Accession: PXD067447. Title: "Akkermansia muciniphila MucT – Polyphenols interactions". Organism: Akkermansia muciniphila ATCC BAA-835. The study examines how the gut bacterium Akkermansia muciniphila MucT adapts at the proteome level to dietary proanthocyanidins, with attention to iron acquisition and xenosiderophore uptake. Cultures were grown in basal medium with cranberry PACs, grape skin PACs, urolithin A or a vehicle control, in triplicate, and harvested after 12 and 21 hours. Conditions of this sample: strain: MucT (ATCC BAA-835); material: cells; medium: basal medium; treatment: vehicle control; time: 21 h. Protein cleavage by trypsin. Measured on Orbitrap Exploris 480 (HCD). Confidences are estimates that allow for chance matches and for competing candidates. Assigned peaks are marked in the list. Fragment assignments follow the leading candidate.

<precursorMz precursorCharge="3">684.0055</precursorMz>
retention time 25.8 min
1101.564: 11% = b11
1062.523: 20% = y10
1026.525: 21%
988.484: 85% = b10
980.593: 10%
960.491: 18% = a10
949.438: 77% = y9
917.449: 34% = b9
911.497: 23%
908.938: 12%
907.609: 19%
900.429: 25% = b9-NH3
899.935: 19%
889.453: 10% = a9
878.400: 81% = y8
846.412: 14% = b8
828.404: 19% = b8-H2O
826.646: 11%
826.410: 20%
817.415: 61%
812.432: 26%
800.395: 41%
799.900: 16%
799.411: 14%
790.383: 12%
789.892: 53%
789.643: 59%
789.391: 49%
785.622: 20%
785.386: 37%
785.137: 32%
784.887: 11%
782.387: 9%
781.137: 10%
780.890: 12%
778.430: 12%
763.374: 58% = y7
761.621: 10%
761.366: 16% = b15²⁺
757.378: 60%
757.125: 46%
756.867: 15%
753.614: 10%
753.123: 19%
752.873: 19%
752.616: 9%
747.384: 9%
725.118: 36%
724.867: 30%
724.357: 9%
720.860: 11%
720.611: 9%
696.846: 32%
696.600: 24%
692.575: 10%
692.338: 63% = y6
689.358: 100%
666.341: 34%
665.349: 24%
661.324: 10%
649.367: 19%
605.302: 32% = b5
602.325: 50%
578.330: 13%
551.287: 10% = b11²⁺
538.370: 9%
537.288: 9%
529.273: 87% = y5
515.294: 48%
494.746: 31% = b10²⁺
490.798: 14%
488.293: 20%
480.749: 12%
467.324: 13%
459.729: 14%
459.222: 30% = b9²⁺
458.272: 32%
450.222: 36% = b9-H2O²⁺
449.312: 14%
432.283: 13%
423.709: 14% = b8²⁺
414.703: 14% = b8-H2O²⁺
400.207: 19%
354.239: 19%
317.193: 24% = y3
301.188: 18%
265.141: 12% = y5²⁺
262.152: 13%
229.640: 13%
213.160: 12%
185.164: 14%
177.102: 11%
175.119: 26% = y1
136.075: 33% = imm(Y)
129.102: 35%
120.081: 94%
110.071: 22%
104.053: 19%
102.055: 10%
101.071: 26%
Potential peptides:
* LRDGYPGSAALADAYPDAAR (confidence 0.99)
Mods: none; Chemical formula: C89H136N26O30; Monoisotopic mass: 2048.9916 Da; Matched intensity: 34%; Bonds covered: 11 of 19; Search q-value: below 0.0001; Protein: Uncharacterized protein (Amuc_1473, B2UL22); Taxon: Akkermansia muciniphila; Observed mass: 2048.995 Da
Likely also present: LVIHDAYVDKPMSEMSVQSSGPVSR/4 at m/z 683.84, with b2 213.160, y2 262.152, y4 458.272, y5 515.294, b5 578.330, y6 602.325, b6 649.367, y7 689.358, b7 812.432, y8 817.415, b8 911.497, b9 1026.525